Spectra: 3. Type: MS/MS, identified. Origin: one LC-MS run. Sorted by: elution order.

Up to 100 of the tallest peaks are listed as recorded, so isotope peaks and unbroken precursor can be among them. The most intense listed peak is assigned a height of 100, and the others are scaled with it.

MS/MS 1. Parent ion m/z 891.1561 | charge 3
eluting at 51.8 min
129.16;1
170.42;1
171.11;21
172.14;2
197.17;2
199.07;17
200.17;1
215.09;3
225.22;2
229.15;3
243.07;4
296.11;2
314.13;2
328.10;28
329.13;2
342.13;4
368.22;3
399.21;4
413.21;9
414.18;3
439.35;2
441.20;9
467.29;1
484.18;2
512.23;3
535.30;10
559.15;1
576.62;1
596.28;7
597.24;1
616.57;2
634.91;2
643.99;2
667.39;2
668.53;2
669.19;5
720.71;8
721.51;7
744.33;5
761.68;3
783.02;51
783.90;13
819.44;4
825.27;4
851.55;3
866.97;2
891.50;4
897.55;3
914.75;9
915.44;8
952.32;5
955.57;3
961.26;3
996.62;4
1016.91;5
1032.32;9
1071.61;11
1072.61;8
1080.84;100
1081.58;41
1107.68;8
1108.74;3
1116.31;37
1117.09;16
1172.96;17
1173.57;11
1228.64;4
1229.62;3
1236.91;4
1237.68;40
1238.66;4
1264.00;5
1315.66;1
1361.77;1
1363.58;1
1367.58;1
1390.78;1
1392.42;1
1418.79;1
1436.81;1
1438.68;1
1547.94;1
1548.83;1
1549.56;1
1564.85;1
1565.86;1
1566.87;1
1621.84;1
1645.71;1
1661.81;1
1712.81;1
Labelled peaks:
955.57: y8
783.02: y13++
961.26: y16++ +QLD
996.62: y17++ +A
1032.32: y18++ +A
1080.84: y19++ +P
720.71: y19+++
1116.31: y20++ +A
1172.96: y21++ +I
825.27: y22+++ +E
199.07: b2 +VV
328.10: b3 +E
441.20: b4 +I
512.23: b5 +A
229.15: y2-NH3
669.19: y6-NH3
1071.61: y19-H2O++
171.11: a2
413.21: a4
Putative peptide: VVEIAPAAQLDPQLRDRLTHDSVK, probable, 90%

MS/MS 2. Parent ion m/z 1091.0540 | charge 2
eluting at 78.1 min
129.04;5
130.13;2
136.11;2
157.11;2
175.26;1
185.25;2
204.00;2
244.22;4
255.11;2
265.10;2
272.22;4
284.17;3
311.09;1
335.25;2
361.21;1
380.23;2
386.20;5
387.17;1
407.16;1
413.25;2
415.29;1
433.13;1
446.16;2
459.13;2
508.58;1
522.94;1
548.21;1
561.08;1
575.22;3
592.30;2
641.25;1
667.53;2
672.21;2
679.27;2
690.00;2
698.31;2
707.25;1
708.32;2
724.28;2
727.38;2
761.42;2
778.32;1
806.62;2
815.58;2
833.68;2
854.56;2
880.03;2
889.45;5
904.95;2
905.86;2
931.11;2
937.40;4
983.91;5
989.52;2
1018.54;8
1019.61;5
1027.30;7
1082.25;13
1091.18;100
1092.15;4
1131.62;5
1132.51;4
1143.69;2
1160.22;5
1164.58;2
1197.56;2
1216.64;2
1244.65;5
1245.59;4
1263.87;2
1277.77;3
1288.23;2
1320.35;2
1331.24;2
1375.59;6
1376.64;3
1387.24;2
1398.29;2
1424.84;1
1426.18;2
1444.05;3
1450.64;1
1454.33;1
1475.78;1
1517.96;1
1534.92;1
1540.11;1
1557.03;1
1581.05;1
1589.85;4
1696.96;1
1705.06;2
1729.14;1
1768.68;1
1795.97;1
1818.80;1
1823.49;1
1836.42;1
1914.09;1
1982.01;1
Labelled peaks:
272.22: y2 +PR
386.20: y3 +N
761.42: y6 +FVE
889.45: y7 +K
1018.54: y8 +E
1131.62: y9 +I
1244.65: y10 +L
1375.59: y11 +M
1589.85: y13 +DV
1818.80: y15 +ND
983.91: y16++ +F
1027.30: y17++ +S
592.30: b5
707.25: b6 +D
937.40: b8 +VM
1795.97: b15
157.11: y1-H2O
255.11: y2-NH3
459.13: b4-H2O
575.22: b5-NH3
335.25: a3
679.27: a6
778.32: a7
1082.25: precursor-H2O++
387.17: y3 M+1
1019.61: y8 M+1
1132.51: y9 M+1
1245.59: y10 M+1
1376.64: y11 M+1
Putative peptide: KSFNDDVMLIEKFVENPR, secure, 99%

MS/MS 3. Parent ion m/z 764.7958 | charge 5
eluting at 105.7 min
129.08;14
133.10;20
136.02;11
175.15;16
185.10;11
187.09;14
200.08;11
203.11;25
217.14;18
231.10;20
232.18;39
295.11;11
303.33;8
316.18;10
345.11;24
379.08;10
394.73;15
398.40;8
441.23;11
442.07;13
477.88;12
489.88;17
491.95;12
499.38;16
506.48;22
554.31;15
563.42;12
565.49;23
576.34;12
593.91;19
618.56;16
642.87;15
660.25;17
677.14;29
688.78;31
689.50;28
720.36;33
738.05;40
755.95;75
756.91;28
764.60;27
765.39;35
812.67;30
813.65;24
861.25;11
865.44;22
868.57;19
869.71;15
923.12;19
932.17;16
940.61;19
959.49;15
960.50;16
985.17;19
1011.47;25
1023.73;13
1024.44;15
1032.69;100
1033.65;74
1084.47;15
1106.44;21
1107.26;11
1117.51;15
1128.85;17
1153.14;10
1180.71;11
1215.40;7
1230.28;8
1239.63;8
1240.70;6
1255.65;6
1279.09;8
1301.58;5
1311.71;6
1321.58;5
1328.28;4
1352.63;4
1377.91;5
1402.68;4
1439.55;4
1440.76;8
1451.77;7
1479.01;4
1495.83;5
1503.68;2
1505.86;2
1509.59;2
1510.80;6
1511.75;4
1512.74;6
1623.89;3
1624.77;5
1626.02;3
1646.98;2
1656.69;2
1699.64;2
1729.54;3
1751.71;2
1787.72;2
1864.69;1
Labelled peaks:
303.33: y2 +RK
1011.47: y9
506.48: y9++
1239.63: y11 +LD
1352.63: y12 +I
677.14: y12++
720.36: y13++ +S
1510.80: y14 +A
755.95: y14++
1623.89: y15 +I
812.67: y15++
940.61: y17++ +QQ
1032.69: y19++ +PS
688.78: y19+++
1106.44: y20++ +F
738.05: y20+++
231.10: b2 +VM
865.44: b8
489.88: b9++ +I
129.08: y1-H2O
960.50: b9-H2O
203.11: a2
136.02: imm. Y
1240.70: y11 M+1
1511.75: y14 M+1
Putative peptide: VMAQYASNITSVLCQFPSQQIASILDSHAATLQRK, secure, 99%

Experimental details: The sample material stems from Xenopus laevis. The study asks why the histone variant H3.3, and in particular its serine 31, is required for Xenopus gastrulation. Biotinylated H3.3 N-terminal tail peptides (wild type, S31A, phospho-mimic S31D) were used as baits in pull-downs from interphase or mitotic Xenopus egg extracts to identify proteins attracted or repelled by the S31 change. Recorded for this sample: material: egg extract; extract: biotinylated H3.3 N-terminal tail peptide pull-down, streptavidin beads. Peptides were produced with trypsin as the protease. Instrument: Orbitrap Fusion, HCD. Expect fragment mass errors of up to 0.5 m/z.